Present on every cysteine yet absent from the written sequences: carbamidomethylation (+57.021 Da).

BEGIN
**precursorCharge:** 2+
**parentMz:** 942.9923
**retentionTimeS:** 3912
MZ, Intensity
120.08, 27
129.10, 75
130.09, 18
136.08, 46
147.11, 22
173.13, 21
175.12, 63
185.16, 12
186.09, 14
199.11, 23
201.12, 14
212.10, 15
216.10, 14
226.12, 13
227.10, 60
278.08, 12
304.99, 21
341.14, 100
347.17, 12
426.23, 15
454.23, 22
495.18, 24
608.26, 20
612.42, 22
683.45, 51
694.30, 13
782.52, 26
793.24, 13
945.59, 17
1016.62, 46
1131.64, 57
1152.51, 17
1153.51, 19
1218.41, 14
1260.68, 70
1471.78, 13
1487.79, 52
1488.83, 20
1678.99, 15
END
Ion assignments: 147.11 = y1 +K, 612.42 = y5, 683.45 = y6 +A, 782.52 = y7 +V, 945.59 = y8 +Y, 1016.62 = y9 +A, 1131.64 = y10 +D, 1260.68 = y11 +E, 1487.79 = y13 +NI, 129.10 = y1-H2O, 130.09 = y1-NH3, 495.18 = b5-NH3, 608.26 = b6-NH3, 199.11 = PE-CO internal, 212.10 = NP internal, 227.10 = PE internal, 341.14 = NPE internal, 454.23 = PENI internal, 136.08 = immonium Y
Match: GNPENIEDAYVAVIRPK
Match confidence: firm
Modifications: none
Precursor error: -2.2 ppm
Explained intensity: 68%
Backbone bonds with an ion: 9 of 16
From protein: Krev interaction trapped protein 1 (Krit1, Q6S5J6)
Position in protein: 2-18
Organism: Mus musculus
Neutral mass: 1883.970 Da

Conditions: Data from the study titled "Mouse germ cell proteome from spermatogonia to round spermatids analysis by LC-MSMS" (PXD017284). This sample is of Mus musculus origin. The peptides come from proteins digested with trypsin. How were the spectra acquired? On Q Exactive HF, using HCD.